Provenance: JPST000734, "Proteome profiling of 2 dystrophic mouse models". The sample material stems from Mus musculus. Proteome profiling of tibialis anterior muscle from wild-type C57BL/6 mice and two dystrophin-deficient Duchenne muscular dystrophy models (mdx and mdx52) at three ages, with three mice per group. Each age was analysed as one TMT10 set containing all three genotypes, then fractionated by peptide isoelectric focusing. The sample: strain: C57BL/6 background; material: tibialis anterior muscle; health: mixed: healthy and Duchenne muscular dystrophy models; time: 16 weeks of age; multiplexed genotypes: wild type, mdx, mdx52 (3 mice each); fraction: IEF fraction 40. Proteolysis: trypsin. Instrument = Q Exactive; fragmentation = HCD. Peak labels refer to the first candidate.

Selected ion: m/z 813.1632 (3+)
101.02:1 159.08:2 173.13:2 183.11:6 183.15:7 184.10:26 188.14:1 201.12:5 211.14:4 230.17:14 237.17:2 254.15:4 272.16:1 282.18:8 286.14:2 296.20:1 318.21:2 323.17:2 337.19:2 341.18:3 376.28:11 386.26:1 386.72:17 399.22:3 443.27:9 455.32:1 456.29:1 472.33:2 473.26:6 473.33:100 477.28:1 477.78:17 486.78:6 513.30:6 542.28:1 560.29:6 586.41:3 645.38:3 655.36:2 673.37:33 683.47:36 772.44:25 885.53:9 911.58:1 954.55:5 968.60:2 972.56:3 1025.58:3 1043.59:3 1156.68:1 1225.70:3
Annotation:
376.28 → y1 +K(+229.16)
473.33 → y2 +P
237.17 → y2^2+
586.41 → y3 +L
683.47 → y4 +P
911.58 → y5 +K(+100.02)
456.29 → y5^2+
968.60 → y6 +G
473.26 → b3 +(+229.16)-AGD
560.29 → b4 +S
673.37 → b5 +I
772.44 → b6 +V
885.53 → b7 +L
972.56 → b8 +S
1043.59 → b9 +A
1156.68 → b10 +I
455.32 → y2-H2O
542.28 → b4-H2O
655.36 → b5-H2O
954.55 → b8-H2O
1025.58 → b9-H2O
1225.70 → b11-H2O
645.38 → a5
159.08 → int(SA)
173.13 → int(SI-CO)
183.11 → int(SI-H2O)
183.15 → int(PL-CO)
201.12 → int(SI)
211.14 → int(PL)
254.15 → int(LSA-H2O)
272.16 → int(LSA)
286.14 → int(GK(+100.02))
399.22 → int(LGK(+100.02))
230.17 → whole tag
First choice: (+229.16)-AGDSIVLSAISILGK(+100.02)PLPK(+229.16)
Certainty: highly likely
Modified residues: a TMT 6/10/11-plex tag on the N-terminus, succinylation on K15 and a TMT 6/10/11-plex tag on K19
Formula: C106[13C]8H195N23[15N]2O32
Theoretical neutral mass: 2436.4609 Da
Error: +2.8 ppm
Explained intensity: 75%
Precursor neutral mass: 2436.468 Da